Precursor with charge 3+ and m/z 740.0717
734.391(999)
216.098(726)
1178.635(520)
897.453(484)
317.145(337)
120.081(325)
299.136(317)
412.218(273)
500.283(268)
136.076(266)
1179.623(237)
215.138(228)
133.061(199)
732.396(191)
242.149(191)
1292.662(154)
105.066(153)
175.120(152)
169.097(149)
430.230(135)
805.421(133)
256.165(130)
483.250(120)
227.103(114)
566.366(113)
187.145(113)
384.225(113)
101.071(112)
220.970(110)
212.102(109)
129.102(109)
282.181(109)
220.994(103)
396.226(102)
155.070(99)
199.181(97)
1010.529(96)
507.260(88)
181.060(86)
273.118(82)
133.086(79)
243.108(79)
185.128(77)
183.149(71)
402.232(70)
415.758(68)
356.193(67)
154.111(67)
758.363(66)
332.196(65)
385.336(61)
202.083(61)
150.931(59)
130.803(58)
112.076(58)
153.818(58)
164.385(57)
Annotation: y1 (175.120), y4 (500.283), y6 (734.391), y7 (897.453), y8 (1010.529), y10 (1178.635), y11 (1292.662), b2 (216.098), b3 (317.145), b4 (430.230), y4-NH3 (483.250), b3-H2O (299.136), b4-H2O (412.218), a4 (402.232), internal-PA (169.097), internal-IA (185.128), internal-TL-CO (187.145), internal-NP (212.102), internal-TL (215.138), internal-LQ (242.149), internal-QN (243.108), internal-IAA (256.165), internal-PAL (282.181), internal-LQN (356.193), internal-AALQ (384.225), internal-NPAL (396.226), Imm-Q (101.071), Imm-Y (136.076)
ID: SQTLIAALQNPALYPHPVER [99%]
PTMs: none; Chemical formula: C100H160N28O29; Intensity explained: 68%; Bond coverage: 10 of 19; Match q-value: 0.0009

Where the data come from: Proteins were proteolysed with trypsin. The instrument used was Orbitrap Fusion. Fragments with a clear isotope pattern were recalculated as singly charged ions.